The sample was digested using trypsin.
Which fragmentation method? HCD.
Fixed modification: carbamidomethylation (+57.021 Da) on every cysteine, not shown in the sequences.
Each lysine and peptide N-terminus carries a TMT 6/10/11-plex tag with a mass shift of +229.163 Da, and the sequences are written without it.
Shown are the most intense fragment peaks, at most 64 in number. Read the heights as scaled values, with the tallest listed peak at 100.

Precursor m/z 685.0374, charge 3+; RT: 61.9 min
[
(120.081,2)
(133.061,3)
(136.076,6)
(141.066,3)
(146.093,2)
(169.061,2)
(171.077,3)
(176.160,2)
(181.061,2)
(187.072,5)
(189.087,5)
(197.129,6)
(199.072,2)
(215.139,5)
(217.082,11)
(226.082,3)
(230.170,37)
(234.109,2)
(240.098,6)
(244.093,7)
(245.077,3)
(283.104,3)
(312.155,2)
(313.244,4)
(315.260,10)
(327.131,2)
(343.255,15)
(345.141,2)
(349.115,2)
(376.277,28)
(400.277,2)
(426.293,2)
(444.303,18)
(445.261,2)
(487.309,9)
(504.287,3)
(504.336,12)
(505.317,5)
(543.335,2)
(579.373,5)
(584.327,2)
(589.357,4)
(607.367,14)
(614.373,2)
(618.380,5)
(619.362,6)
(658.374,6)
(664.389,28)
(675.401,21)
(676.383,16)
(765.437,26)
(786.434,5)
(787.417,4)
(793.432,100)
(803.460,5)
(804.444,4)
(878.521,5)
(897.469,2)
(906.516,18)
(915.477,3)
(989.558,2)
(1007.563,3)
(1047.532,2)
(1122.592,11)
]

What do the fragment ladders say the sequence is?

The neutral mass is 2052.090 Da for the 3+ precursor at m/z 685.0374.

y fragments, read from the C-terminus, starting with one water and one proton (19.018):
y1 376.277: +357.259 = K(+229.16)
y2 504.336: +128.059 = Q
y3 618.380: +114.044 = N
y4 675.401: +57.021 = G
y5 803.460: +128.059 = Q
Taking the last y ion from MH+ leaves 1249.64 = an open gap

From a start of one proton (1.007), the b ions read from the N-terminal end:
b1 343.255: +342.248 = L/I with the terminal +229.16
b2 444.303: +101.048 = T
b3 607.367: +163.064 = Y
b4 664.389: +57.022 = G
b5 793.432: +129.043 = E
b6 906.516: +113.084 = L/I
b7 1007.563: +101.047 = T
b8 1122.592: +115.029 = D

The complement of y 803.460 lies 128.05 from b 1122.592: Q

The matching sequence is ITYGEITDQQGNQK, which has a calculated mass of 2052.089 Da. The masses do not tell L from I, so that choice is not read from the ladders.

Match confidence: 0.99
Explained peaks:
376.277: y1
504.336: y2
618.380: y3
675.401: y4
803.460: y5
343.255: b1
444.303: b2
607.367: b3
664.389: b4
793.432: b5
906.516: b6
1007.563: b7
1122.592: b8
487.309: y2-17
658.374: y4-17
786.434: y5-17
426.293: b2-18
589.357: b3-18
989.558: b7-18
315.260: a1
579.373: a3
765.437: a5
878.521: a6
169.061: internal-GE-18
187.072: internal-GE
189.087: internal-TD-28
197.129: internal-IT-18
199.072: internal-TD-18
215.139: internal-IT
217.082: internal-TD
244.093: internal-DQ
327.131: internal-TDQ-18
345.141: internal-TDQ
136.076: Imm-Y
230.170: intact tag